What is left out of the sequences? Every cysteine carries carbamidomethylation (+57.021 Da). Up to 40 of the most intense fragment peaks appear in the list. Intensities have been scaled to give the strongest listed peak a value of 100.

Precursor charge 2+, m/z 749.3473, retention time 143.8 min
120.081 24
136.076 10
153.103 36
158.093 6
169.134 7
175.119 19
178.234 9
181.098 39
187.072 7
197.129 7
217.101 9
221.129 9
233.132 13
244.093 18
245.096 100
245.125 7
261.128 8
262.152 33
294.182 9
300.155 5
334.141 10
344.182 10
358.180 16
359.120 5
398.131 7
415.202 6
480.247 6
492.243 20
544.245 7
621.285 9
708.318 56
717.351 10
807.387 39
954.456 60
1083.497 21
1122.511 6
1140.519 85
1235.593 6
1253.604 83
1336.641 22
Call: PM[Oxidation]LGEFVSETESR
P(correct): 0.75
Other contenders: P[Oxidation]MLGEFVSETESR (0.25)
The site of the modification is ambiguous.
Organism: Homo sapiens
Fragment annotation (best match): 245.096 = b2 | 1140.519 = y10 | 1253.604 = y11 | 954.456 = y8 | 708.318 = y6 | 807.387 = y7 | 181.098 = b2-CH4SO | 262.152 = y2 | 120.081 = imm. F | 1336.641 = y12-CH4SO | 1083.497 = y9 | 492.243 = y4 | 175.119 = y1 | 358.180 = b3 | 233.132 = int M[Oxidation]L-CO | 717.351 = prec-CH4SO²⁺ | 334.141 = int GEF | 217.101 = a2 | 294.182 = b3-CH4SO | 621.285 = y5 | 261.128 = int M[Oxidation]L | 544.245 = b5 | 245.125 = y2-NH3 | 187.072 = int GE | 1122.511 = y10-H2O | 480.247 = b5-CH4SO | 415.202 = b4 | 158.093 = y1-NH3 | 1235.593 = y11-H2O | 300.155 = int LGE

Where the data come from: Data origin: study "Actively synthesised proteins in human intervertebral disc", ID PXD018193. Taxonomy: Homo sapiens. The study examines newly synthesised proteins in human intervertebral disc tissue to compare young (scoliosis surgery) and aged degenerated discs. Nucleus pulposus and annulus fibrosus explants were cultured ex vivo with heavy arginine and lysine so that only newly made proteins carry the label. The sample: material: nucleus pulposus; treatment: ex vivo explant culture with heavy arginine and lysine in hypoxia (1% oxygen); time: 7 days; medium: arginine- and lysine-free alpha-MEM with 10% dialysed FBS, Arg6 and Lys4. enzyme=trypsin. Instrument: Orbitrap Fusion Lumos, HCD.